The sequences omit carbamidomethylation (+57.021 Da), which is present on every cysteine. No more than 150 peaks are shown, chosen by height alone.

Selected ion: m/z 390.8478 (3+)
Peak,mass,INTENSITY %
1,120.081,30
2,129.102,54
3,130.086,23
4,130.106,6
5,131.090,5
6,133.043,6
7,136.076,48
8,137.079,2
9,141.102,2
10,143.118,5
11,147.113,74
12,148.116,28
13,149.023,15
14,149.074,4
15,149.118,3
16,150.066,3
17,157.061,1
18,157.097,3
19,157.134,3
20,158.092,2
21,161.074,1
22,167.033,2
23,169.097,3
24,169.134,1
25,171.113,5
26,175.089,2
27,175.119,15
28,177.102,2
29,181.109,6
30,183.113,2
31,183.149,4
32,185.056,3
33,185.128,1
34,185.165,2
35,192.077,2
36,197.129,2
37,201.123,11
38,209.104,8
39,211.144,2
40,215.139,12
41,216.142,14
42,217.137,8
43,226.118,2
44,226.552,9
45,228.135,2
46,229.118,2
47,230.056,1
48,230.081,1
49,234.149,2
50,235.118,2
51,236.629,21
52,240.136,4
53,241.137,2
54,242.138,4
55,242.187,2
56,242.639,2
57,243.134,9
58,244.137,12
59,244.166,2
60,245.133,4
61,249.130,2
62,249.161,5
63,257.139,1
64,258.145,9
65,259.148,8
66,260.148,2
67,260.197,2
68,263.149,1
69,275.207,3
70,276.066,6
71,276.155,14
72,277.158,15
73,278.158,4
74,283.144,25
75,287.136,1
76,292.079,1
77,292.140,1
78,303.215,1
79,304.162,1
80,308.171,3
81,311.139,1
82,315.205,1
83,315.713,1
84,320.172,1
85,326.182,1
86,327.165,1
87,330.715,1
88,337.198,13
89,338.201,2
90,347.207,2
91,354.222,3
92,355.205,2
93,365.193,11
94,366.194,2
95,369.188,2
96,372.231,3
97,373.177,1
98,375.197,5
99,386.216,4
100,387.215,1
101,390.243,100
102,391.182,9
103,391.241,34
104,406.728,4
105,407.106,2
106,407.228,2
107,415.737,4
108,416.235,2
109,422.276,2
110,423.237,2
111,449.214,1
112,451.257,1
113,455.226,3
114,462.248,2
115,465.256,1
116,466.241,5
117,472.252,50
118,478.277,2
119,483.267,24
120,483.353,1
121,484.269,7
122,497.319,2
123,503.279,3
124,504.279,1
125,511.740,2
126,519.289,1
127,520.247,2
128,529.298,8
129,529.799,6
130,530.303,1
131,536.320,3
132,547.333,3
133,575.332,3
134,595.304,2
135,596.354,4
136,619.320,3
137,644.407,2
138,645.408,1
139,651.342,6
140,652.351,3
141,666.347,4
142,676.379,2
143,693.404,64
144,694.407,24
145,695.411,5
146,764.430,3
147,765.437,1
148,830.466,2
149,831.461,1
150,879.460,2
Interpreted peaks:
* 147.113 = y1 +K
* 275.207 = y2 +K
* 422.276 = y3 +F
* 536.320 = y4 +N
* 651.342 = y5 +D
* 764.430 = y6 +I
* 879.460 = y7 +D
* 520.247 = y8 2+ +C
* 292.079 = b2 +MC
* 407.106 = b3 +D
* 129.102 = y1-H2O
* 130.086 = y1-NH3
* 519.289 = y4-NH3
* 511.740 = y8-NH3 2+
* 120.081 = imm F
* 133.043 = imm C(cam)
* 130.106 = y1-H2O M+1
* 131.090 = y1-NH3 M+1
* 652.351 = y5 M+1
* 765.437 = y6 M+1
Shortlist:
1) MCDIDNFKK: very high, 99%
Error: +0.6 ppm
Bonds covered: 8 of 8
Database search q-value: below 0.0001
Source protein: Diguanylate cyclase (GGDEF) domain-containing protein (Ferpe_0784, H9UBK8)
Protein positions: 1184-1192
Species: Fervidobacterium pennivorans
Residues the ladder does not order: none

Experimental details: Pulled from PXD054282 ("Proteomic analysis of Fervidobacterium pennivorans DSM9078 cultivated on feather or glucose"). Sample species: Fervidobacterium pennivorans DSM 9078. Recorded for this sample: strain: DSM 9078; genome: CP003260. The digestion used trypsin. The instrument in this experiment was Orbitrap Exploris 480.